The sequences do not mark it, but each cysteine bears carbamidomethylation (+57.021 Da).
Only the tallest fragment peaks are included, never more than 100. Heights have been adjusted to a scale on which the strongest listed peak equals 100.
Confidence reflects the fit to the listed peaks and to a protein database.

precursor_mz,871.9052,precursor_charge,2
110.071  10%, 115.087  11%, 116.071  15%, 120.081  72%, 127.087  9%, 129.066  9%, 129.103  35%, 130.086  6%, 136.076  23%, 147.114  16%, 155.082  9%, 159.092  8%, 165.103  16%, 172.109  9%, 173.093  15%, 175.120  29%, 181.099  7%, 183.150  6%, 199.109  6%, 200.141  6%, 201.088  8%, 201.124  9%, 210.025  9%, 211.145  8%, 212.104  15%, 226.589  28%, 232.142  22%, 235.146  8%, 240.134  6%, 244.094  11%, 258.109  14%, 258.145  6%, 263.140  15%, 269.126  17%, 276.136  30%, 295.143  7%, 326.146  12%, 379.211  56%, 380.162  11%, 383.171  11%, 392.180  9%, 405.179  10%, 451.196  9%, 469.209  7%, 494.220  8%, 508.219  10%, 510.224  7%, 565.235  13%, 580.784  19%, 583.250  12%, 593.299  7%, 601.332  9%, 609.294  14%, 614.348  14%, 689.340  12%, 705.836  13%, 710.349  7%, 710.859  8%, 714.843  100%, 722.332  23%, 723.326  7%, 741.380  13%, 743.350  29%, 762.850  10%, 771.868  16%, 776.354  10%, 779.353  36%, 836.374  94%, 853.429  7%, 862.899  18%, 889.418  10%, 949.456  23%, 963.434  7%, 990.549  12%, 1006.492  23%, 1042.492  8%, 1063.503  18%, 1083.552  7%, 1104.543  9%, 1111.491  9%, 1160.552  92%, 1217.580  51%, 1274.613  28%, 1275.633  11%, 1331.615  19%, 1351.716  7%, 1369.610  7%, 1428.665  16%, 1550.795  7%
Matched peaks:
m/z 175.120: y1
m/z 232.142: y2
m/z 379.211: y3
m/z 722.332: y6
m/z 779.353: y7
m/z 836.374: y8
m/z 949.456: y9
m/z 1006.492: y10
m/z 1063.503: y11
m/z 1160.552: y12
m/z 580.784: y12^2
m/z 1217.580: y13
m/z 609.294: y13^2
m/z 1274.613: y14
m/z 1331.615: y15
m/z 1428.665: y16
m/z 714.843: y16^2
m/z 743.350: y17^2
m/z 771.868: y18^2
m/z 201.088: b2
m/z 258.109: b3
m/z 469.209: b6
m/z 583.250: b8
m/z 705.836: y16-18^2
m/z 762.850: y18-18^2
m/z 451.196: b6-18
m/z 508.219: b7-18
m/z 565.235: b8-18
m/z 889.418: b12-18
m/z 173.093: a2
m/z 862.899: prec-18^2
m/z 127.087: internal GP-28
m/z 155.082: internal GP
m/z 212.104: internal GGP
m/z 244.094: internal Q[Deamidated]GG
m/z 269.126: internal GGPG
m/z 120.081: imm(F)
Rank 1: AQ[Deamidated]GGPGGGPGGLGGPMDFGR
Match confidence: 98%
Other contenders: none found
Modified residues: deamidation on Q2 | Formula: C73H111N23O25S | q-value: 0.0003

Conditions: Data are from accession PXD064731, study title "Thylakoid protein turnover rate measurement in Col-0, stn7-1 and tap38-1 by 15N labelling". The sample material stems from Arabidopsis thaliana. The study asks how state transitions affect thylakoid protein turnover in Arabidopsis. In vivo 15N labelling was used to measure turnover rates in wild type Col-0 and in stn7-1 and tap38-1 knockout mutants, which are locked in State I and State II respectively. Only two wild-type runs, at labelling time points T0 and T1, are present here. Sample details: strain: Col-0; genotype: wild type; treatment: 15N metabolic labelling. The digesting enzyme was trypsin. For these measurements the instrument was Orbitrap Exploris 240 and fragmentation was done by HCD.